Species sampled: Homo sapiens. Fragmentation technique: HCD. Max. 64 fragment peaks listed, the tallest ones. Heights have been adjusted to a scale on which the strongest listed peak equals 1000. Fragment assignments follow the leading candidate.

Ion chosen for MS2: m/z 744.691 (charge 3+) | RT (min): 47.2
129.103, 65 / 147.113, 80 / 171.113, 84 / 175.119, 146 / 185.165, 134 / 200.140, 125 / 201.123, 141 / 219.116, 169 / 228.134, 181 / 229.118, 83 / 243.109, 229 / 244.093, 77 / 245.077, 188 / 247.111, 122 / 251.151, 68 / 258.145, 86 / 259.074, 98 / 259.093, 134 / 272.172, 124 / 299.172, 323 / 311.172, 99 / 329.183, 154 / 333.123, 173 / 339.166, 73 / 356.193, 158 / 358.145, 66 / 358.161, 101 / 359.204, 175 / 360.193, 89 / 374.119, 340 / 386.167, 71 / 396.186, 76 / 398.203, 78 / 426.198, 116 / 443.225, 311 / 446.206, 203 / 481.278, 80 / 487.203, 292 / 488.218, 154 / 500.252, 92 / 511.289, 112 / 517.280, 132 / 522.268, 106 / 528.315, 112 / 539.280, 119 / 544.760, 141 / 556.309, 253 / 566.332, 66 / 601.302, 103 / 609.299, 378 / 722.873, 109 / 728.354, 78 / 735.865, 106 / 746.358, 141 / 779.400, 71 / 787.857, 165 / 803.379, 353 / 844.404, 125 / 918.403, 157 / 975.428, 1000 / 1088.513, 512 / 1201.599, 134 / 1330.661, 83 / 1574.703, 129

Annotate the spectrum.
175.119 -> y1, 272.172 -> y2, 359.204 -> y3, 522.268 -> y4, 609.299 -> y5, 746.358 -> y6, 803.379 -> y7, 918.403 -> y8, 975.428 -> y9, 488.218 -> y9^2+, 1088.513 -> y10, 544.760 -> y10^2+, 1201.599 -> y11, 601.302 -> y11^2+, 1574.703 -> y14, 787.857 -> y14^2+, 844.404 -> y15^2+, 171.113 -> b2, 299.172 -> b3, 446.206 -> b4, 728.354 -> y6-H2O, 481.278 -> b5-CH4SO, 201.123 -> int. ID-CO, 219.116 -> int. M[Oxidation]V-CO, 229.118 -> int. ID, 245.077 -> int. DE, 247.111 -> int. M[Oxidation]V, 259.093 -> int. EE, 333.123 -> int. GQM[Oxidation], 358.161 -> int. IDE, 360.193 -> int. M[Oxidation]VI, 374.119 -> int. DEE, 487.203 -> int. IDEE

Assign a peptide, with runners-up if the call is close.
LGQM[Oxidation]VIDEELLGDGHSYSPR (prob. 0.99)